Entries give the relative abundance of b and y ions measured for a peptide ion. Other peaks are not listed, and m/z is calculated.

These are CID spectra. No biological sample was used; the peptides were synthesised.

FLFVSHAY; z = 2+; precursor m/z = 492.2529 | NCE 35
182.0812	2 "y1"
239.1082	1 "y4++"
253.1183	1 "y2"
261.1598	36 "b2"
362.1767	5 "y6++"
366.1974	1 "b6++"
390.1772	3 "y3"
401.7159	1 "b7++"
408.2282	12 "b3"
418.7187	1 "y7++"
477.2092	14 "y4"
507.2966	4 "b4"
576.2776	20 "y5"
594.3286	1 "b5"
723.3461	100 "y6"
731.3875	2 "b6"
802.4246	3 "b7"
836.4301	2 "y7"

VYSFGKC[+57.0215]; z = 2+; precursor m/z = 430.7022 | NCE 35
179.0485	2 "y1"
256.1203	1 "y4++"
263.1390	41 "b2"
299.6363	1 "y5++"
307.1435	1 "y2"
341.6816	1 "b6++"
350.1711	9 "b3"
364.1649	8 "y3"
381.1680	1 "y6++"
497.2395	1 "b4"
511.2333	11 "y4"
554.2609	1 "b5"
598.2654	100 "y5"
682.3559	3 "b6"
761.3287	4 "y6"

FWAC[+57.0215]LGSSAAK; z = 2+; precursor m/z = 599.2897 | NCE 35
218.1499	1 "y2"
232.1292	1 "y5++"
289.1870	4 "y3"
317.1819	1 "y7++"
334.1550	38 "b2"
376.2191	3 "y4"
397.1973	1 "y8++"
405.1921	9 "b3"
432.7158	1 "y9++"
463.2511	4 "y5"
520.2725	27 "y6"
525.7555	6 "y10++"
565.2228	4 "b4"
633.3566	12 "y7"
678.3068	11 "b5"
735.3283	2 "b6"
793.3873	28 "y8"
822.3604	2 "b7"
864.4244	100 "y9"
909.3923	1 "b8"
980.4294	1 "b9"
1050.5037	2 "y10"
1051.4666	3 "b10"

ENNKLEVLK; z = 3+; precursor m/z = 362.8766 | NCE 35
147.1128	46 "y1"
180.1363	17 "y3++"
244.6576	38 "y4++"
260.1969	46 "y2"
300.1610	5 "b5++"
301.1996	53 "y5++"
359.2653	29 "y3"
365.2471	6 "y6++"
414.2165	6 "b7++"
422.2686	50 "y7++"
479.2900	11 "y8++"
486.2307	11 "b4"
488.3079	100 "y4"
599.3148	1 "b5"
601.3920	7 "y5"
728.3574	1 "b6"
729.4869	1 "y6"
843.5298	1 "y7"

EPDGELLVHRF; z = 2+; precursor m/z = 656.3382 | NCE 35
227.1026	1 "b2"
322.1874	43 "y2"
336.2030	1 "y5++"
342.1296	2 "b3"
399.1510	2 "b4"
457.2664	1 "y7++"
459.2463	100 "y3"
485.7771	90 "y8++"
495.7482	1 "b9++"
528.1936	6 "b5"
543.2905	42 "y9++"
558.3147	84 "y4"
573.7988	71 "b10++"
591.8170	83 "y10++"
641.2777	7 "b6"
671.3987	44 "y5"
754.3618	13 "b7"
784.4828	41 "y6"
853.4302	15 "b8"
913.5254	4 "y7"
970.5469	17 "y8"
990.4891	12 "b9"
1085.5739	5 "y9"
1146.5902	1 "b10"
1182.6266	1 "y10"

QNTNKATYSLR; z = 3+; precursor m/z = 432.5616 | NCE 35
175.1190	3 "y1"
188.1212	2 "y3++"
243.1088	7 "b2"
269.6528	32 "y4++"
288.2030	11 "y2"
293.6508	1 "b5++"
320.1767	46 "y5++"
329.1694	7 "b6++"
344.1565	2 "b3"
355.6952	13 "y6++"
375.2350	65 "y3"
379.6932	15 "b7++"
419.7427	12 "y7++"
458.1994	2 "b4"
461.2249	3 "b8++"
476.7642	18 "y8++"
504.7409	1 "b9++"
527.2880	50 "y9++"
538.2984	100 "y4"
561.2829	2 "b10++"
584.3094	17 "y10++"
586.2944	6 "b5"
639.3461	92 "y5"
657.3315	2 "b6"
710.3832	8 "y6"
758.3792	2 "b7"
838.4781	1 "y7"
1008.4745	1 "b9"

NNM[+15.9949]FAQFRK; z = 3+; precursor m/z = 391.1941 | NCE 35
147.1128	2 "y1"
152.1106	1 "y2++"
225.6448	9 "y3++"
229.0931	12 "b2"
289.6741	12 "y4++"
303.2139	1 "y2"
325.1927	24 "y5++"
376.1285	7 "b3"
398.7269	58 "y6++"
450.2823	11 "y3"
472.2446	100 "y7++"
523.1970	6 "b4"
529.2660	89 "y8++"
578.3409	62 "y4"
594.2341	3 "b5"
649.3780	1 "y5"
722.2927	1 "b6"

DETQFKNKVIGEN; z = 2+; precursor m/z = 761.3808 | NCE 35
245.0768	15 "b2"
262.1034	4 "y2"
319.1248	19 "y3"
330.1898	1 "y6++"
346.1245	13 "b3"
375.1768	1 "b6++"
387.2112	1 "y7++"
432.1983	34 "b7++"
432.2089	34 "y4"
451.2587	1 "y8++"
474.1831	12 "b4"
496.2458	2 "b8++"
524.7929	3 "y9++"
531.2773	15 "y5"
545.7800	16 "b9++"
588.8222	25 "y10++"
602.3220	40 "b10++"
621.2515	36 "b5"
630.8328	31 "b11++"
639.3461	85 "y11++"
659.3723	16 "y6"
695.3541	84 "b12++"
703.8674	100 "y12++"
749.3464	6 "b6"
773.4152	21 "y7"
863.3893	12 "b7"
901.5101	38 "y8"
991.4843	27 "b8"
1048.5786	31 "y9"
1090.5527	64 "b9"
1176.6372	3 "y10"
1203.6368	94 "b10"
1260.6583	13 "b11"
1277.6848	3 "y11"
1389.7009	2 "b12"

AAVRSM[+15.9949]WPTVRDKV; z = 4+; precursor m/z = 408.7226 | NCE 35
118.0863	1 "y1"
143.0815	2 "b2"
173.1079	1 "y4+++"
181.1077	1 "y3++"
199.6292	1 "b4++"
239.8133	1 "y6+++"
242.1499	1 "b3"
243.1452	1 "b5++"
246.1812	1 "y2"
259.1583	1 "y4++"
272.1642	1 "y7+++"
308.6925	1 "y5++"
316.6629	1 "b6++"
359.2163	1 "y6++"
361.2082	1 "y3"
383.2025	1 "y9+++"
409.7025	1 "b7++"
458.2289	1 "b8++"
462.9031	1 "b12+++"
464.2469	6 "y11+++"
485.2831	1 "b5"
497.2697	100 "y12+++"
500.7823	2 "y8++"
517.3093	1 "y4"
520.9487	25 "y13+++"
574.3000	1 "y9++"
616.3777	1 "y5"
617.8161	1 "y10++"
632.3185	1 "b6"
636.3375	1 "b11++"
693.8510	1 "b12++"
695.8666	1 "y11++"
717.4254	1 "y6"
745.4008	1 "y12++"
814.4781	1 "y7"
818.3978	1 "b7"

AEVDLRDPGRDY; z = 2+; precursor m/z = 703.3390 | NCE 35
201.0870	1 "b2"
297.1081	1 "y2"
300.1554	1 "b3"
400.2009	1 "b7++"
415.1823	1 "b4"
439.7094	1 "y7++"
453.2092	1 "y3"
477.2380	1 "b9++"
496.2514	22 "y8++"
510.2307	1 "y4"
528.2664	1 "b5"
553.7649	1 "y9++"
555.2885	2 "b10++"
603.2991	5 "y10++"
607.2834	100 "y5"
612.8020	6 "b11++"
684.3675	1 "b6"
722.3104	1 "y6"
799.3945	93 "b7"
878.4115	1 "y7"
896.4472	1 "b8"
953.4687	1 "b9"
991.4955	1 "y8"
1106.5225	1 "y9"
1109.5698	1 "b10"
1205.5909	1 "y10"
1224.5967	1 "b11"

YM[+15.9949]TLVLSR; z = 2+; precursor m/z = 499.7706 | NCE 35
175.1190	5 "y1"
237.6554	1 "y4++"
262.1510	10 "y2"
294.1974	3 "y5++"
311.1060	39 "b2"
375.2350	25 "y3"
412.1537	11 "b3"
418.2390	4 "y7++"
474.3035	31 "y4"
525.2377	5 "b4"
587.3875	19 "y5"
624.3062	8 "b5"
688.4352	100 "y6"
737.3902	4 "b6"
824.4222	1 "b7"
835.4706	3 "y7"

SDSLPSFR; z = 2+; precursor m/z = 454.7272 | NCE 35
175.1190	2 "y1"
203.0663	9 "b2"
253.6397	3 "y4++"
290.0983	6 "b3"
310.1818	1 "y5++"
322.1874	1 "y2"
353.6978	2 "y6++"
403.1823	24 "b4"
409.2194	2 "y3"
411.2112	1 "y7++"
500.2351	1 "b5"
506.2722	100 "y4"
587.2672	1 "b6"
619.3562	5 "y5"
706.3882	22 "y6"
734.3356	1 "b7"
821.4152	1 "y7"

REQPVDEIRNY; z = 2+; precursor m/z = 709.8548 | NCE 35
286.1510	5 "b2"
296.1241	1 "y2"
305.6690	1 "b5++"
347.6796	1 "y5++"
363.1825	1 "b6++"
405.1931	1 "y6++"
414.2096	7 "b3"
452.2252	2 "y3"
454.7273	1 "y7++"
484.2458	1 "b8++"
503.2536	1 "y8++"
511.2623	1 "b4"
562.2964	30 "b9++"
565.3093	72 "y4"
567.2829	1 "y9++"
610.3307	12 "b5"
619.3178	11 "b10++"
631.8042	1 "y10++"
694.3519	78 "y5"
725.3577	100 "b6"
809.3788	4 "y6"
854.4003	58 "b7"
908.4472	1 "y7"
967.4843	8 "b8"
1005.5000	11 "y8"
1123.5854	1 "b9"
1133.5586	3 "y9"
1262.6012	4 "y10"